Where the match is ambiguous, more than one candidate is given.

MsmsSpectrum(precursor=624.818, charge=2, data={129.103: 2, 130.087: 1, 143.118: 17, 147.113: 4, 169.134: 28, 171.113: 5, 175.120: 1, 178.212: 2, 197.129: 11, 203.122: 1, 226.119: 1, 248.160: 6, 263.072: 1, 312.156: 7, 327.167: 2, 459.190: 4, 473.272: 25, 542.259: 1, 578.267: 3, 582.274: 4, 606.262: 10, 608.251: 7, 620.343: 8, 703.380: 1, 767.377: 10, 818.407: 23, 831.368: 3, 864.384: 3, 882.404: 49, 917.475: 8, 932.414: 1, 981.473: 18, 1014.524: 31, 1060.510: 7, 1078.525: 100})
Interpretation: AVPVDM[Oxidation]FPQTK (almost certain)
Elemental formula: C56H89N13O17S; Calculated monoisotopic mass: 1247.6220 Da; Matched intensity: 93%; Cleavages seen: 8 of 10; Stretches of unproven order: A1-V2, P8-Q9
Marked peaks:
147.113 → y1+
248.160 → y2+
473.272 → y4+
620.343 → y5+
767.377 → y6+
882.404 → y7+
981.473 → y8+
1078.525 → y9+
171.113 → b2+
129.103 → y1-H2O+
130.087 → y1-NH3+
703.380 → y6-CH4SO+
818.407 → y7-CH4SO+
917.475 → y8-CH4SO+
1014.524 → y9-CH4SO+
1060.510 → y9-H2O+
143.118 → a2+
169.134 → internal VP-CO
197.129 → internal VP
226.119 → internal PQ
263.072 → internal DM[Oxidation]
312.156 → internal PVD
327.167 → internal PQT
459.190 → internal PVDM[Oxidation]
606.262 → internal PVDM[Oxidation]F

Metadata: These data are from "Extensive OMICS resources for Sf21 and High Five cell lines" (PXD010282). Organisms in this study: Spodoptera frugiperda and Trichoplusia ni. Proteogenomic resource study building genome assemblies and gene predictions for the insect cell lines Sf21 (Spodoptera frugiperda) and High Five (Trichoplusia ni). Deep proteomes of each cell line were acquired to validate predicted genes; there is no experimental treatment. Digest: trypsin. Processing: isotope clusters collapsed and converted to charge 1; other peaks left as measured.